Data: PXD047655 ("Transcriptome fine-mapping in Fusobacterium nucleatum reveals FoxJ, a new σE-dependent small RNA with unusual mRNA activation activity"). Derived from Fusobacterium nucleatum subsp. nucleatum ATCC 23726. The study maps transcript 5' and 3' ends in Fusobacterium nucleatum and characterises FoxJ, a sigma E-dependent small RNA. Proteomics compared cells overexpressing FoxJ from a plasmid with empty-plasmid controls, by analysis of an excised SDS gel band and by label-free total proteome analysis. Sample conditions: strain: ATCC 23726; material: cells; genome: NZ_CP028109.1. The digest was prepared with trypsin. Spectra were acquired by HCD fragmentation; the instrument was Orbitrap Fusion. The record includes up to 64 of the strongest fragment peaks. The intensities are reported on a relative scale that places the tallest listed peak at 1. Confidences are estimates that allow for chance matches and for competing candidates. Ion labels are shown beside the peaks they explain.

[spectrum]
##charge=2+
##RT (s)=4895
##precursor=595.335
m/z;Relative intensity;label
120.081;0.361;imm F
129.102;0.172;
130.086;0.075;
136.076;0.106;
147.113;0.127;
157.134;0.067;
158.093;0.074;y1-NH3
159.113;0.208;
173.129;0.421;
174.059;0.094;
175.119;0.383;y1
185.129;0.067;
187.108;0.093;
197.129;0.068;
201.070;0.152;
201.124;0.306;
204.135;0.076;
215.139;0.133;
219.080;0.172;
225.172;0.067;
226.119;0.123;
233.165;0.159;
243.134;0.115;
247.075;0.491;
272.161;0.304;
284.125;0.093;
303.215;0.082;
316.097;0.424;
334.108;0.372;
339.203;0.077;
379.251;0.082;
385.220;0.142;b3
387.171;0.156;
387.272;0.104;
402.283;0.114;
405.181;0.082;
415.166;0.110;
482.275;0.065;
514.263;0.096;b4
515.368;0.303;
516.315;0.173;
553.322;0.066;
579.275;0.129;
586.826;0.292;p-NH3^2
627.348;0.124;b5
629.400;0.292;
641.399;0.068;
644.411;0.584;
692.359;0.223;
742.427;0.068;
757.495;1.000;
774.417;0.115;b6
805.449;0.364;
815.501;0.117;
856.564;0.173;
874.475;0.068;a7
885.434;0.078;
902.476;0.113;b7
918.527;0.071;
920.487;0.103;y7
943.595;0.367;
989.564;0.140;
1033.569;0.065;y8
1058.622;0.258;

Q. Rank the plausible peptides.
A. RIDEIFQIR
How sure: 90%
Further peaks fit a co-eluting peptide: MDSVLELVRK, 2+, precursor 595.33. Ions: y1 147.113, b2 247.075, y2 303.215, b3 334.108, y3 402.283, y4 515.368, y5 644.411, y6 757.495, y7 856.564, y8 943.595, y9 1058.622